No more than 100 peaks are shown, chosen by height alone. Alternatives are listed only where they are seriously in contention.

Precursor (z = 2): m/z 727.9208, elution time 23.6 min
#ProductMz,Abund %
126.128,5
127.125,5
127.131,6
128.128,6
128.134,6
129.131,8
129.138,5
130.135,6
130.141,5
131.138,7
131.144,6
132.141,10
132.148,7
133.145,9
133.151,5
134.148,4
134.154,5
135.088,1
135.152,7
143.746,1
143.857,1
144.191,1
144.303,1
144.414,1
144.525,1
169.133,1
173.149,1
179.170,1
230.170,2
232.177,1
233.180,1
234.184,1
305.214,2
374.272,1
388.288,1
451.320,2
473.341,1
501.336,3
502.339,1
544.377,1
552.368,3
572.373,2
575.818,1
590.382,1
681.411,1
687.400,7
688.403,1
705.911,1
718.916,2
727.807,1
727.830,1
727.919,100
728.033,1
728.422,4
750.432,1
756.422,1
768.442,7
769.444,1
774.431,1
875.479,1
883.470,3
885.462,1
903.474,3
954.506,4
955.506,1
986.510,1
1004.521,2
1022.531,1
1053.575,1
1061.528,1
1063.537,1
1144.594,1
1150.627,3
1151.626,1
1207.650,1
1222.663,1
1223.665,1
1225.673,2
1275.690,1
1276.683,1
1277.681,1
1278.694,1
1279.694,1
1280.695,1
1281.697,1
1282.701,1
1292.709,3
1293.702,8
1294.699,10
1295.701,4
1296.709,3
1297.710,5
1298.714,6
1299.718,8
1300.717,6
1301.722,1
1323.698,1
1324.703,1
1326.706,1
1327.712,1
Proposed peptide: (tmtpro)-PVADSETK(tmtpro)
Assignment confidence: 99%
Molecular formula: C51[13C]14H109N11[15N]4O21 | Protein: Excitatory amino acid transporter 1 (Slc1a3, P56564) | Protein positions: 535-542
Peak labels: reporter ion = 126.13, reporter ion = 127.13, reporter ion = 127.13, reporter ion = 128.13, reporter ion = 128.13, reporter ion = 129.13, reporter ion = 129.14, reporter ion = 130.14, reporter ion = 130.14, reporter ion = 131.14, reporter ion = 131.14, reporter ion = 132.14, reporter ion = 132.15, reporter ion = 133.15, reporter ion = 133.15, reporter ion = 134.15, reporter ion = 134.15, reporter ion = 135.15, tag ion = 305.21, a1 = 374.27, y1 = 451.32, a2 = 473.34, b2 = 501.34, b2 M+1 = 502.34, a3 = 544.38, y2 = 552.37, b3 = 572.37, y3 = 681.41, b4 = 687.40, b4 M+1 = 688.40, prec-H2O 2+ = 718.92, prec 2+ = 727.92, prec 2+ M+1 = 728.42, y4-H2O = 750.43, b5-H2O = 756.42, y4 = 768.44, y4 M+1 = 769.44, b5 = 774.43, a6 = 875.48, y5 = 883.47, b6-H2O = 885.46, b6 = 903.47, y6 = 954.51, y6 M+1 = 955.51, b7-H2O = 986.51, b7 = 1004.52, y7 = 1053.58

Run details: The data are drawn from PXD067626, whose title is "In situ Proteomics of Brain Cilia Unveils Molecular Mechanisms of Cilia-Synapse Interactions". The sample was taken from Mus musculus. Conditions of this sample: extract: streptavidin-enriched biotinylated proteins; fraction: fraction 4. Digest: trypsin. Fragment ions were generated by HCD.